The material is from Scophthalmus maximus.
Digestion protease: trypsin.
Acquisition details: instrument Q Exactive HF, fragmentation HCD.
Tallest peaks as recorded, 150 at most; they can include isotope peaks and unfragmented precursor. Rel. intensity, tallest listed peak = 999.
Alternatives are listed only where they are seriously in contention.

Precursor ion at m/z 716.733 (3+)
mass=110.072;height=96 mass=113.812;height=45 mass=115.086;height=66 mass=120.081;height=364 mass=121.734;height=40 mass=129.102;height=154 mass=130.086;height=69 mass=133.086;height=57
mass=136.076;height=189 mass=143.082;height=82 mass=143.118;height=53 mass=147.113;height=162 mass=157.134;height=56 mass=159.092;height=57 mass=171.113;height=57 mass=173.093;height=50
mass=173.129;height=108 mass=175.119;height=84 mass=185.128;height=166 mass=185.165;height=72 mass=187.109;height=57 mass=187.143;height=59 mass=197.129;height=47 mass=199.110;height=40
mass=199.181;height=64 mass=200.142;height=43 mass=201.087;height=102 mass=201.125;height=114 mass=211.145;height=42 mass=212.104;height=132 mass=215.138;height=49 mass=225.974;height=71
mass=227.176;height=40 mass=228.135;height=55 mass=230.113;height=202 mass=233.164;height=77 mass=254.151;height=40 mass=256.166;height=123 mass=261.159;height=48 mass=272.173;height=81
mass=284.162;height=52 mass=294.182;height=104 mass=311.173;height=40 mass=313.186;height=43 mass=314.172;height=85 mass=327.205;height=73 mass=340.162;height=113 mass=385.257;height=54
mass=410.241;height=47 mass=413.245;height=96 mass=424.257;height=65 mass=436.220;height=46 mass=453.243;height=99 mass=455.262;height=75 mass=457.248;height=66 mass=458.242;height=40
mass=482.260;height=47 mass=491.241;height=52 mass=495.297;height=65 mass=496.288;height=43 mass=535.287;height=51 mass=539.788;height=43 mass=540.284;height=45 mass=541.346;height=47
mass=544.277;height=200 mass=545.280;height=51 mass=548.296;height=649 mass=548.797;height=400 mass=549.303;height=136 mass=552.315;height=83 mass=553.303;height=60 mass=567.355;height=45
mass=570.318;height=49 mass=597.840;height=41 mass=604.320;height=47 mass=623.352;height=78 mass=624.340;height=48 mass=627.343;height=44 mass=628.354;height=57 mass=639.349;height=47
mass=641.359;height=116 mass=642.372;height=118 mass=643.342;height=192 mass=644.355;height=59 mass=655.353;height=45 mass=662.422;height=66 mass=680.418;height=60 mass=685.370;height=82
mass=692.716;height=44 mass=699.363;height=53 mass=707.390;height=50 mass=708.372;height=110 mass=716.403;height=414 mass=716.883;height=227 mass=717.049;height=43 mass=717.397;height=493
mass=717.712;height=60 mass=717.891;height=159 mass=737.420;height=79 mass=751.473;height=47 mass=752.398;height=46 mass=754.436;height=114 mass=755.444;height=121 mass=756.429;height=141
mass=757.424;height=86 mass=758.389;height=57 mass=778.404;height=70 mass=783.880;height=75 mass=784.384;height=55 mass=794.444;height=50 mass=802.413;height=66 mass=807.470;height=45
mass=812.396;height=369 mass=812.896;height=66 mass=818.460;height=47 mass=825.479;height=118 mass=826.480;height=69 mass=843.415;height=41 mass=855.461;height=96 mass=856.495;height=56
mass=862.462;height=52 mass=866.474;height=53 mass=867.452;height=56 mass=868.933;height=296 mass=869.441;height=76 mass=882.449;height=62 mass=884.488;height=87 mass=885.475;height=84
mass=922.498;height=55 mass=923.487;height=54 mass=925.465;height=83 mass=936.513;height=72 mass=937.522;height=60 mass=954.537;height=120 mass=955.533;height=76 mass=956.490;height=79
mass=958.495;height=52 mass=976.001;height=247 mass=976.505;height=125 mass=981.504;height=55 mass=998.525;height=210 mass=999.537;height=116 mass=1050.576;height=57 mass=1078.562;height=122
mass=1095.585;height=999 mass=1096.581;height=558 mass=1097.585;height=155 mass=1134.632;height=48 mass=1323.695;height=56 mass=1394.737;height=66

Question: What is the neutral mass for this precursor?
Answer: The expression (m/z − 1.00728) × 3 evaluates to 2147.177 Da.

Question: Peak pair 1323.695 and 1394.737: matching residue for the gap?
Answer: The observed gap, 71.042, agrees with the residue mass of alanine (A), 71.037.

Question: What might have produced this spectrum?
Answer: AALAQSVLAEVPNQLVSYFK (0.90)

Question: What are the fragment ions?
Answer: 147.113 [y1] | 294.182 [y2] | 457.248 [y3] | 544.277 [y4] | 643.342 [y5] | 756.429 [y6] | 884.488 [y7] | 998.525 [y8] | 1095.585 [y9] | 548.296 [y9++] | 1323.695 [y11] | 1394.737 [y12] | 143.082 [b2] | 256.166 [b3] | 327.205 [b4] | 455.262 [b5] | 641.359 [b7] | 754.436 [b8] | 825.479 [b9] | 954.537 [b10] | 129.102 [y1-H2O] | 130.086 [y1-NH3] | 866.474 [y7-H2O] | 867.452 [y7-NH3] | 981.504 [y8-NH3] | 1078.562 [y9-NH3] | 539.788 [y9-NH3++] | 623.352 [b7-H2O] | 624.340 [b7-NH3] | 737.420 [b8-NH3] | 807.470 [b9-H2O] | 936.513 [b10-H2O] | 115.086 [a2] | 157.134 [int AL-CO] | 173.093 [int AE-CO] | 185.128 [int AL] | 187.109 [int SV] | 197.129 [int VP] | 201.087 [int AE] | 212.104 [int PN] | 311.173 [int VPN] | 313.186 [int LAQ] | 314.172 [int LAE] | 340.162 [int PNQ] | 453.243 [int PNQL] | 552.315 [int PNQLV] | 639.349 [int PNQLVS] | 120.081 [imm. F] | 136.076 [imm. Y] | 545.280 [y4 M+1] | 548.797 [y9++ M+1] | 549.303 [y9++ M+2] | 826.480 [b9 M+1] | 937.522 [b10-H2O M+1] | 955.533 [b10 M+1] | 1096.581 [y9 M+1] | 1097.585 [y9 M+2]

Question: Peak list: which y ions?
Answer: y1, y2, y3, y4, y5, y6, y7, y8, y9, y11 and y12.

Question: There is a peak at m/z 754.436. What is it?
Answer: m/z 754.436 is b8: the first 8 residues (AALAQSVL), charge 1+.

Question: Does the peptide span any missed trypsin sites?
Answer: Count: 0.

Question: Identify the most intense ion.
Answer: m/z: 1095.585 | Ion: y9 | Description: the last 9 residues (PNQLVSYFK), charge 1+